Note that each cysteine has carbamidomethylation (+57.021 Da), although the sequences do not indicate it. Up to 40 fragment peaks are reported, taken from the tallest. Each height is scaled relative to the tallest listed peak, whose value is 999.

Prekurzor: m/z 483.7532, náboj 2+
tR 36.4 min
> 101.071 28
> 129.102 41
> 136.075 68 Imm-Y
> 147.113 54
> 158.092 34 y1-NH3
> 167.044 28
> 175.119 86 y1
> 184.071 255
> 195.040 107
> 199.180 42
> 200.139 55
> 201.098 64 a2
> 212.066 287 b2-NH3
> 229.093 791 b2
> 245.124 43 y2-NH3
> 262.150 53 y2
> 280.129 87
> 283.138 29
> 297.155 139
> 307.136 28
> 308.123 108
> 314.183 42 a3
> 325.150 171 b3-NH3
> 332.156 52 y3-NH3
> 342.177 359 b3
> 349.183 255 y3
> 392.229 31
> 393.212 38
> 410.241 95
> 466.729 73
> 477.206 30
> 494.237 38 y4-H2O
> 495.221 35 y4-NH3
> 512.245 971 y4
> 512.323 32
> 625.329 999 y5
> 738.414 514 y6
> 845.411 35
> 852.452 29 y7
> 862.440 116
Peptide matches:
1. NNLLYSSR, probability 0.99
Modified residues: none
Elemental formula: C41H67N13O14
Precursor error: -1.2 ppm
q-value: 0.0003
Order not fixed by the main ion series: none

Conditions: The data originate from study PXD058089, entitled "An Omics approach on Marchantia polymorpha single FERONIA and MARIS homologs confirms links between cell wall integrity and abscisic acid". Source species: Marchantia polymorpha. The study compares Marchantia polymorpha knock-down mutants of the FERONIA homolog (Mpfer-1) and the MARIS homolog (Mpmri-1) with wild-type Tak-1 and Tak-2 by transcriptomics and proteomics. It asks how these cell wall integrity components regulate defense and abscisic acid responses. Recorded for this sample: run type: fraction series; material: thallus with rhizoids; pooled conditions: Tak-1, Tak-2, Mpfer-1, Mpmri-1; extract: strong cation exchange fractionation; fraction: SCX fraction 6. Protease used: trypsin. Fragmentation was carried out by HCD, with Q Exactive Plus as the instrument.